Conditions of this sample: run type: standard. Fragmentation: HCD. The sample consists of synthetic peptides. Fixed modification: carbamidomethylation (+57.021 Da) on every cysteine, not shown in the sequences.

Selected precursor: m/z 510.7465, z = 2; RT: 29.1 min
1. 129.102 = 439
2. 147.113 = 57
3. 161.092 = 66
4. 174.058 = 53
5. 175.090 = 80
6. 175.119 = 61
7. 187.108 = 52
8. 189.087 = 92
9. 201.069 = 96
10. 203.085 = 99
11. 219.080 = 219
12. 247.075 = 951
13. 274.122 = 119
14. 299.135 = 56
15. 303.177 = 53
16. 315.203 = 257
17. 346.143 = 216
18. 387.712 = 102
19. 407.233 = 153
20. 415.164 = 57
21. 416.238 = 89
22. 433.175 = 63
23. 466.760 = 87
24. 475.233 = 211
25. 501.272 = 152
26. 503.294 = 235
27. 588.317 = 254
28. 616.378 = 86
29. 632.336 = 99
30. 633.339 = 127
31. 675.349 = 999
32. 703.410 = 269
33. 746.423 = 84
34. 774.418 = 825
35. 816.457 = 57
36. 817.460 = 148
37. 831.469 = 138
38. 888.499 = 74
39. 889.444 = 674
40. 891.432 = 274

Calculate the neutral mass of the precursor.
Evaluating 2 × (m/z − 1.00728) gives 1019.478 Da.

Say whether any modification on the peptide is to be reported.
No reportable modification.

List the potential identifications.
MDVSLCPAK
Chance of being right: 0.99
Alternative assignments: none

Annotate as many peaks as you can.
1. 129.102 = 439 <y1-H2O+>
2. 147.113 = 57 <y1+>
3. 161.092 = 66 <unassigned>
4. 174.058 = 53 <unassigned>
5. 175.090 = 80 <unassigned>
6. 175.119 = 61 <unassigned>
7. 187.108 = 52 <internal-VS>
8. 189.087 = 92 <unassigned>
9. 201.069 = 96 <unassigned>
10. 203.085 = 99 <unassigned>
11. 219.080 = 219 <a2+>
12. 247.075 = 951 <b2+>
13. 274.122 = 119 <internal-LC>
14. 299.135 = 56 <unassigned>
15. 303.177 = 53 <unassigned>
16. 315.203 = 257 <y3+>
17. 346.143 = 216 <b3+>
18. 387.712 = 102 <y7++>
19. 407.233 = 153 <unassigned>
20. 415.164 = 57 <b4-H2O+>
21. 416.238 = 89 <unassigned>
22. 433.175 = 63 <b4+>
23. 466.760 = 87 <unassigned>
24. 475.233 = 211 <y4+>
25. 501.272 = 152 <unassigned>
26. 503.294 = 235 <unassigned>
27. 588.317 = 254 <y5+>
28. 616.378 = 86 <unassigned>
29. 632.336 = 99 <unassigned>
30. 633.339 = 127 <unassigned>
31. 675.349 = 999 <y6+>
32. 703.410 = 269 <unassigned>
33. 746.423 = 84 <unassigned>
34. 774.418 = 825 <y7+>
35. 816.457 = 57 <unassigned>
36. 817.460 = 148 <unassigned>
37. 831.469 = 138 <unassigned>
38. 888.499 = 74 <unassigned>
39. 889.444 = 674 <y8+>
40. 891.432 = 274 <unassigned>

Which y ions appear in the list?
y1, y3, y4, y5, y6, y7 and y8.

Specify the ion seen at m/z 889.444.
What appears at m/z 889.444 is y8+, namely the last 8 residues (DVSLCPAK), charge 1+.